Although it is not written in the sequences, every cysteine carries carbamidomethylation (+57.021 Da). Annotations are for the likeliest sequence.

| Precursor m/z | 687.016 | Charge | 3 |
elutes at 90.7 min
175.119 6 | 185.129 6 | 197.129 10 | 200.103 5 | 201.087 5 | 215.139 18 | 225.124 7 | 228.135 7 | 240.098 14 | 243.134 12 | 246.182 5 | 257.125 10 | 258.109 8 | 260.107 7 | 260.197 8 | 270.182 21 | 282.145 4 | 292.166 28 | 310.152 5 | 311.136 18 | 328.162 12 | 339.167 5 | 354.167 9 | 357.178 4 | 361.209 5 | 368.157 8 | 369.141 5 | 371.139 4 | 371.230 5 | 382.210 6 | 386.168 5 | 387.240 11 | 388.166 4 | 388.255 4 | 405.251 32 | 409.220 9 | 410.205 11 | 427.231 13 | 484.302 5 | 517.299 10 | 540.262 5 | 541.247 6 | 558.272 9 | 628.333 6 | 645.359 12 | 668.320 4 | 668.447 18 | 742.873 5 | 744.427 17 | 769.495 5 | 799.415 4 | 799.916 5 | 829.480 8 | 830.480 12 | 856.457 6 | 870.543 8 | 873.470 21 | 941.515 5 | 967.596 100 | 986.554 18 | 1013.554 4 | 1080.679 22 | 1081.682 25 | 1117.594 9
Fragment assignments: y2 (260.197); y3 (388.255); y4 (517.299); y5 (645.359); y6 (744.427); y7 (873.470); y8 (986.554); y9 (1117.594); b2 (200.103); b3 (328.162); b4 (427.231); b5 (558.272); y3-NH3 (371.230); y5-NH3 (628.333); y12-NH3++ (742.873); b3-H2O (310.152); b3-NH3 (311.136); b4-H2O (409.220); b4-NH3 (410.205); b5-H2O (540.262); b5-NH3 (541.247); b6-H2O (668.320); EVQ-H2O internal (339.167); EVQ internal (357.178); QEQ-H2O internal (368.157); QEQ internal (386.168); MQQ internal (388.166)
Suggested sequence: QAQVMQQQMLEVQEQLK, 99%
Chemical formula: C86H147N25O29S2
Intensity explained: 34%
Bond coverage: 12 of 16
From protein: Nucleoid-associated protein HMPREF0397_1747 (HMPREF0397_1747, D5REW2)
Protein positions: 21-37
Measured neutral mass: 2058.026 Da

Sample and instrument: This one is from Fusobacterium nucleatum subsp. nucleatum ATCC 23726. The sample: strain: ATCC 23726; material: cells; genome: NZ_CP028109.1. Proteolysis was carried out with trypsin. MS instrument: Orbitrap Fusion | fragmentation: HCD.